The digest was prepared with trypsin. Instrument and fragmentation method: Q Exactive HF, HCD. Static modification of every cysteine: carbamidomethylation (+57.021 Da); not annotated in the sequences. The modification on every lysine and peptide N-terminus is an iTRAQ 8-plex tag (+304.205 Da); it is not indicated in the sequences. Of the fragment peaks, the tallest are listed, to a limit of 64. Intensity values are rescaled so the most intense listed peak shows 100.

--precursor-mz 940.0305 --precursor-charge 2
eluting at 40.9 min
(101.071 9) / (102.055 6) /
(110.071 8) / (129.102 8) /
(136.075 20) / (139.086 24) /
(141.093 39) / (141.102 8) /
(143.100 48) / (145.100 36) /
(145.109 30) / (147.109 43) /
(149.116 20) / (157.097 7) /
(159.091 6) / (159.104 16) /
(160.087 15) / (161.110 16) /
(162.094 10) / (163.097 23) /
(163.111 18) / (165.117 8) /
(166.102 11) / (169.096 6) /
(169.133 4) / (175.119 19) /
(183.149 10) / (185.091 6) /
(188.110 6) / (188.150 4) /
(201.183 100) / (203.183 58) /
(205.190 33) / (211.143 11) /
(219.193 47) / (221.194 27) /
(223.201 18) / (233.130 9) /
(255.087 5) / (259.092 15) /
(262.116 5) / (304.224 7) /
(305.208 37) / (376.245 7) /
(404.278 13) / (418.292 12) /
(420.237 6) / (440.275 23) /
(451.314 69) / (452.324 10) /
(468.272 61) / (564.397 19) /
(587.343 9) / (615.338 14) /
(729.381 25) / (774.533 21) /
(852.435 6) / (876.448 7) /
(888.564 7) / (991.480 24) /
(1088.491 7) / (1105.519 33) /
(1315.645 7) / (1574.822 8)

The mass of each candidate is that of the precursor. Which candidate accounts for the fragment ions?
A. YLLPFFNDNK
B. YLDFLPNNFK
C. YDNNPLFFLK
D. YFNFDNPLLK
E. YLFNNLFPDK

Option D, YFNFDNPLLK.

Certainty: firm, 99%
Peak assignments: 451.314 [y1]; 564.397 [y2]; 774.533 [y4]; 468.272 [b1]; 615.338 [b2]; 729.381 [b3]; 876.448 [b4]; 991.480 [b5]; 1105.519 [b6]; 1315.645 [b8]; 1088.491 [b6-NH3]; 440.275 [a1]; 587.343 [a2]; 136.075 [imm. Y]; 305.208 [intact tag]